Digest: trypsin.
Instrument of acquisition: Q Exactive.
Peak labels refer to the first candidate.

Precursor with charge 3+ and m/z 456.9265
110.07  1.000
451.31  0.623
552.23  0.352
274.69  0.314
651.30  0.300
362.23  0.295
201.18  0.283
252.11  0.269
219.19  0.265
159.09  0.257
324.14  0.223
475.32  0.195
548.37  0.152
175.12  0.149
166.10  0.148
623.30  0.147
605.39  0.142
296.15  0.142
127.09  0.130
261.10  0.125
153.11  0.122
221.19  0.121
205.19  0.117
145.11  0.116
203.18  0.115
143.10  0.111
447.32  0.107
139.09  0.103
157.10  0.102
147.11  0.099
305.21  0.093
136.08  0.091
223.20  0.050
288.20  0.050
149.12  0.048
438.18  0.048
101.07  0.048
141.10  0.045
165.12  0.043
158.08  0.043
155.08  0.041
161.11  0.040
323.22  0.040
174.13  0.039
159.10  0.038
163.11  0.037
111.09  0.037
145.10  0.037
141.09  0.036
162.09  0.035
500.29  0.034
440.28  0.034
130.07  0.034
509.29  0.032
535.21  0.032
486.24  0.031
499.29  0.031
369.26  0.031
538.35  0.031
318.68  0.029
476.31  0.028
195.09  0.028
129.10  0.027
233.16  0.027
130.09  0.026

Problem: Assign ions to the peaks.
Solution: {"110.07": "immonium H", "127.09": "int GP-CO", "155.08": "int GP", "159.09": "immonium W", "274.69": "y(2)++", "296.15": "a(2)+", "305.21": "tag ion", "324.14": "b(2)+", "438.18": "b(4)+", "451.31": "y(1)+", "535.21": "b(5)-NH3+", "548.37": "y(2)+", "552.23": "b(5)+", "605.39": "y(3)+", "623.30": "a(6)+", "651.30": "b(6)+"}

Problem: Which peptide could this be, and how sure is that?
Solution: HWGGNVLGPK[+304.2054] - 99%

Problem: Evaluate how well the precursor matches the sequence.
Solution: Computed m/z 456.9278, giving -2.9 ppm error.

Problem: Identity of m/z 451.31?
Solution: That peak, m/z 451.31, is y(1)+: the last residue (K), charge 1+.

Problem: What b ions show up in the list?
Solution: b2, b4, b5 and b6.

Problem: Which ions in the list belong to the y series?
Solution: y1, y2 and y3.